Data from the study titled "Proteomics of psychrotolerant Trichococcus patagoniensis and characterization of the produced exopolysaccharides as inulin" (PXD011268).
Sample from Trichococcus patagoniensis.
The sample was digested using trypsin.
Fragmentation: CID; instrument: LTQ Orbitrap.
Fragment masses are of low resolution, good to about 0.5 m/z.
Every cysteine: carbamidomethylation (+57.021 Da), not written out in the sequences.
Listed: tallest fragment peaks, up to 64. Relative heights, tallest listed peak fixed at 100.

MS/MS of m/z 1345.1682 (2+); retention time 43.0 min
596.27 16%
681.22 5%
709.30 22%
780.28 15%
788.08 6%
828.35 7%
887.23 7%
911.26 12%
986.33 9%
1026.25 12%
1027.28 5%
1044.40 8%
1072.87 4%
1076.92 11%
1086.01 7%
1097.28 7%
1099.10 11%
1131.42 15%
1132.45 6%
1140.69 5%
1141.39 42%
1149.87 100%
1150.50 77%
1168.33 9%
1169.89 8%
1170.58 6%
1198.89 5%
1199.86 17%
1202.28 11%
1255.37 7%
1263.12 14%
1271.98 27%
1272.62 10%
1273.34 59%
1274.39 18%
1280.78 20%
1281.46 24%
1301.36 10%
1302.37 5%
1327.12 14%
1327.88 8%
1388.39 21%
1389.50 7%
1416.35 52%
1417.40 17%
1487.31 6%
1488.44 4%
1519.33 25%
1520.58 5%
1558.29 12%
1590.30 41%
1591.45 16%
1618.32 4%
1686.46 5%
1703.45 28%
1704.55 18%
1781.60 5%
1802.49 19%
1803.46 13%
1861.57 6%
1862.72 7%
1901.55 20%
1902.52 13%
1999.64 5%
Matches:
1) AGYVPGKDVVLAMDAASSEFYNKEK | 99%
Modified residues: none
Calculated mass: 2688.3105 Da
Precursor mass error: +4.2 ppm
Explained intensity: 65%
Backbone bonds with an ion: 15 of 24
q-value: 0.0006
Source protein: Enolase (eno, A0A2T5IN80)
Location: 229-253
Taxon: Trichococcus patagoniensis
Neutral mass: 2688.322 Da
Order taken from the database: A1-G2, Y3-V4, P5-G6, K7-D8, S18-E19, Y21-K25
Labelled peaks:
mz,ion
681.22,y5
828.35,y6
1044.40,y8
1131.42,y9
1202.28,y10
1273.34,y11
1388.39,y12
1519.33,y13
1590.30,y14
1703.45,y15
1802.49,y16
1901.55,y17
1072.87,y19++
1149.87,y21++
1280.78,y23++
788.08,b8
887.23,b9
986.33,b10
1170.58,b12
1301.36,b13
1416.35,b14
1487.31,b15
1861.57,b19
1026.25,y8-H2O
1255.37,y11-H2O
1686.46,y15-NH3
1999.64,y18-NH3
1271.98,b24++ or y23-H2O++
1132.45,y9 isotope
1274.39,y11 isotope
1302.37,b13 isotope
1389.50,y12 isotope
1417.40,b14 isotope
1488.44,b15 isotope
1591.45,y14 isotope
1704.55,y15 isotope
1803.46,y16 isotope
1862.72,b19 isotope
1902.52,y17 isotope